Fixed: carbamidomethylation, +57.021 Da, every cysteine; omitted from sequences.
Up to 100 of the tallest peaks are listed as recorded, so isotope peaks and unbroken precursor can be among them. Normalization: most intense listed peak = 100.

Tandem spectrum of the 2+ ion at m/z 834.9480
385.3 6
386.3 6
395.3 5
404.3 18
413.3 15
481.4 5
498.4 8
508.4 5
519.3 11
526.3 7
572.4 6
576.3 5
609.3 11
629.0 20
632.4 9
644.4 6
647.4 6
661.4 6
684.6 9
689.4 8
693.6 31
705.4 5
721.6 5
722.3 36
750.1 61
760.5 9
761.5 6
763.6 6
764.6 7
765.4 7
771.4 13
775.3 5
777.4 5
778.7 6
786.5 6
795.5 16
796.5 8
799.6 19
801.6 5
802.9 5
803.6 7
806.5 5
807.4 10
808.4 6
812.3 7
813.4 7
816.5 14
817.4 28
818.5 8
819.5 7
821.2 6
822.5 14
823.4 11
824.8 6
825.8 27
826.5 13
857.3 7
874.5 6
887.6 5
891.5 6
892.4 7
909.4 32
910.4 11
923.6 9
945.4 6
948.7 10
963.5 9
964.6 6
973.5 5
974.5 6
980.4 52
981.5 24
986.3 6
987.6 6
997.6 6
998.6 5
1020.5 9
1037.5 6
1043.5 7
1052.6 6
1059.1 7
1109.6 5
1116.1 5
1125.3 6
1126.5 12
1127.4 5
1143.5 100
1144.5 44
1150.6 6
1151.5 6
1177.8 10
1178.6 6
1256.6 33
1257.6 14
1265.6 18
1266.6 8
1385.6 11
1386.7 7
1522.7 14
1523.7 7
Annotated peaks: 404.3 [y3] | 519.3 [y4] | 632.4 [y5] | 795.5 [y6] | 909.4 [y7] | 980.4 [y8] | 1143.5 [y9] | 572.4 [y9^2] | 1256.6 [y10] | 629.0 [y10^2] | 1385.6 [y11] | 693.6 [y11^2] | 750.1 [y12^2] | 413.3 [b4] | 526.3 [b5] | 689.4 [b6] | 760.5 [b7] | 874.5 [b8] | 1037.5 [b9] | 1150.6 [b10] | 1265.6 [b11] | 1522.7 [b13] | 777.4 [y6-H2O] | 891.5 [y7-H2O] | 892.4 [y7-NH3] | 963.5 [y8-NH3] | 1126.5 [y9-NH3] | 395.3 [b4-H2O] | 508.4 [b5-H2O] | 1020.5 [b9-NH3] | 385.3 [a4] | 498.4 [a5] | 661.4 [a6] | 825.8 [prec-H2O^2] | 796.5 [y6 13C] | 910.4 [y7 13C] | 964.6 [y8-NH3 13C] | 981.5 [y8 13C] | 1127.4 [y9-NH3 13C] | 1144.5 [y9 13C] | 1257.6 [y10 13C] | 1266.6 [b11 13C] | 1386.7 [y11 13C] | 1523.7 [b13 13C]
Putative peptide: GILEIYANYLDKEK
P(correct): 99%
Modified residues: none | Theoretical neutral mass: 1667.8770 Da | Precursor error: +2.6 ppm | Share of listed intensity explained: 61% | Bonds covered: 11 of 13 | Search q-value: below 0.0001 | Protein's organism: Magallana gigas | Precursor neutral mass: 1667.881 Da | Order not fixed by the main ion series: G1-I2, K12-E13

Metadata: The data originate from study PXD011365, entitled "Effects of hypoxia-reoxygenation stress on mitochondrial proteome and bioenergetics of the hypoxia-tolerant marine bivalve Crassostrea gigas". The sample was sourced from Magallana gigas. Sample details: material: gill mitochondria; extract: phosphoprotein-enriched mitochondrial proteins. Cleaved with trypsin. Expect fragment mass errors of up to 0.5 m/z.